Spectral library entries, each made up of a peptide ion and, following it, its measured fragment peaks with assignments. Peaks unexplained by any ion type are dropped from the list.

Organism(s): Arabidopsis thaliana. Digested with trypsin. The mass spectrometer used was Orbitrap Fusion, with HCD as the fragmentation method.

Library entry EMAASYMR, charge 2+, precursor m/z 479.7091
<peaks>
ion 84.044: 10 E-H2O immonium
ion 102.055: 15 a1
ion 104.053: 14 M immonium
ion 115.087: 8 internal AA-CO
ion 143.082: 11 internal AA
ion 175.119: 47 y1
ion 233.096: 55 a2
ion 243.080: 11 b2-H2O
ion 289.131: 13 y2-NH3
ion 306.157: 10 y2
ion 314.117: 24 b3-H2O
ion 469.222: 25 y3
ion 556.255: 86 y4
ion 609.277: 9 y5-H2O
ion 627.294: 65 y5
ion 698.330: 100 y6
</peaks>
Certainty: almost certain, 99%